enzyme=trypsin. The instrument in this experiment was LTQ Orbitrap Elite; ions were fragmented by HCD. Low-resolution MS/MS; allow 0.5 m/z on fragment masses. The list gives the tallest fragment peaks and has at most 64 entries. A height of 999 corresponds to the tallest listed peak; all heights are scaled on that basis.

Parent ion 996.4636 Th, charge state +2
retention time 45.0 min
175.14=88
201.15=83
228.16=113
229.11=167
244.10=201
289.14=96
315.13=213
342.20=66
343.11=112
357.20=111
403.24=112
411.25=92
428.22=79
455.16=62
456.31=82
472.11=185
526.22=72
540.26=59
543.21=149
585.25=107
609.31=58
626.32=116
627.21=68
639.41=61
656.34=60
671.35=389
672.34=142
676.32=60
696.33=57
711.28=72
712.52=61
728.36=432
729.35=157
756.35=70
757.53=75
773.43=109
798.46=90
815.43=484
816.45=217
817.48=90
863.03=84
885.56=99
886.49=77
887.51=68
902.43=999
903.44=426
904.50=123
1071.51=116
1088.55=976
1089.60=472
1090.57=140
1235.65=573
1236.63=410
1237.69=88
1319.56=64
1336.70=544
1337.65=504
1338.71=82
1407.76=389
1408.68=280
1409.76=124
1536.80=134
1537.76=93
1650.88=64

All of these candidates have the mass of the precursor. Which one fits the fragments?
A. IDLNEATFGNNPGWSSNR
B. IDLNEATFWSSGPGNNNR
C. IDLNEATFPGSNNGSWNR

Answer: B
Matched b and y fragment ions: 15 for A, 21 for B and 15 for C.

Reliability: confident
Marked peaks: y1 (175.14), y2 (289.14), y3 (403.24), y6 (671.35), y7 (728.36), y8 (815.43), y9 (902.43), y10 (1088.55), y11 (1235.65), y12 (1336.70), y13 (1407.76), y14 (1536.80), y15 (1650.88), b2 (229.11), b3 (342.20), b4 (456.31), b5 (585.25), b6 (656.34), b7 (757.53), b8 (904.50), b9 (1090.57), y7-NH3 (711.28), y8-NH3 (798.46), y10-NH3 (1071.51), y11-H2O^2 (609.31), y12-NH3 (1319.56), b6-NH3 (639.41), a2 (201.15), a4 (428.22), y6 isotope (672.34), y7 isotope (729.35), y8 isotope (816.45), y9 isotope (903.44), y10 isotope (1089.60), y11 isotope (1236.63), y12 isotope (1337.65), y13 isotope (1408.68), y14 isotope (1537.76)